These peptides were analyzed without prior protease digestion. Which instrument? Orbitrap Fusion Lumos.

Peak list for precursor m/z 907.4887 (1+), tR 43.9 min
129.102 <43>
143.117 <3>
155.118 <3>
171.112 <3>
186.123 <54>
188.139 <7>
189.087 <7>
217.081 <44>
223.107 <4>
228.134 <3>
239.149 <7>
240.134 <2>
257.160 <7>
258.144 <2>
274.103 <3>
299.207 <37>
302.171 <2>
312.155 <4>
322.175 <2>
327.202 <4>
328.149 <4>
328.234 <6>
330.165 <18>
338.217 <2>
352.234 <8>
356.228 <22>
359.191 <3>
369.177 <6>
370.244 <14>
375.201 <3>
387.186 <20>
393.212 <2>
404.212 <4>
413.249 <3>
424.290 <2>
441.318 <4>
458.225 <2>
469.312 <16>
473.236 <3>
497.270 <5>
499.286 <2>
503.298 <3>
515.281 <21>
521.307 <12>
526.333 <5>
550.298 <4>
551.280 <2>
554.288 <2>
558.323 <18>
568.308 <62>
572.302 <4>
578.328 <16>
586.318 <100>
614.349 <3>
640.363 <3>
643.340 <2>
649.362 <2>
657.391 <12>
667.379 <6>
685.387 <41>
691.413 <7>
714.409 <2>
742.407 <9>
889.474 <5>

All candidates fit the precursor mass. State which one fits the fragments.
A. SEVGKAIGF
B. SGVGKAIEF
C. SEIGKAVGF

The peptide is SEIGKAVGF (C).

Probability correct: 99%
Marked peaks: 143.117 internal IG-CO, 171.112 internal IG, 186.123 internal GK, 189.087 a2, 217.081 b2, 223.107 y2, 228.134 internal AVG, 257.160 internal GKA, 299.207 internal IGK, 302.171 a3, 322.175 y3, 330.165 b3, 356.228 internal GKAV, 359.191 a4, 369.177 b4-H2O, 370.244 internal IGKA, 375.201 y4-H2O, 387.186 b4, 393.212 y4, 497.270 b5-H2O, 515.281 b5, 521.307 y5, 558.323 a6, 568.308 b6-H2O, 578.328 y6, 586.318 b6, 657.391 a7, 667.379 b7-H2O, 685.387 b7, 691.413 y7, 714.409 a8, 742.407 b8, 889.474 precursor-H2O